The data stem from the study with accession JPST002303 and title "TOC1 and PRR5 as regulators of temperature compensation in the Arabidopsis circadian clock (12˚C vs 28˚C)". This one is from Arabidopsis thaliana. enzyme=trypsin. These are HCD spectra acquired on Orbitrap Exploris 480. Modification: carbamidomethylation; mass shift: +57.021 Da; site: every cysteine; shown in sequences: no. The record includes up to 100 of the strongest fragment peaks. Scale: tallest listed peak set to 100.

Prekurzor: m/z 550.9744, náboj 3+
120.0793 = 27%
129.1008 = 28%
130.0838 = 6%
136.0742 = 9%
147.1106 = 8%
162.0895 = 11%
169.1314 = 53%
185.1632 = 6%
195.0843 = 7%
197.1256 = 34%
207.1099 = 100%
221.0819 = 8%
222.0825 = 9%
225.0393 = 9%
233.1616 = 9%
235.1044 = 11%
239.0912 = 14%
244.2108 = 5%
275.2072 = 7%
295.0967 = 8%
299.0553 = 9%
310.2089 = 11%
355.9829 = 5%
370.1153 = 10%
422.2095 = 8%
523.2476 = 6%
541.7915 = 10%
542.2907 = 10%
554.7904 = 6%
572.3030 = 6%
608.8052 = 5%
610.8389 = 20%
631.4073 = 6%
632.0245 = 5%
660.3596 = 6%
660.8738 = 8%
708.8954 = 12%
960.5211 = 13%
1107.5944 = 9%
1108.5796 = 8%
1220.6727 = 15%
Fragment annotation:
  120.0793 imm. F
  129.1008 y1-H2O
  130.0838 y1-NH3
  147.1106 y1
  169.1314 internal PV-CO
  197.1256 internal PV
  207.1099 a2
  235.1044 b2
  275.2072 y2
  310.2089 internal PVL
  572.3030 internal PVLFD
  610.8389 y10++
  631.4073 y5
  708.8954 y12++
  960.5211 y8
  1107.5944 y9
  1220.6727 y10
Candidate: SFPVLFDVDKVEKK (confident)
PTMs: none | Calculated monoisotopic mass: 1649.9029 Da | Precursor mass error: -0.9 ppm | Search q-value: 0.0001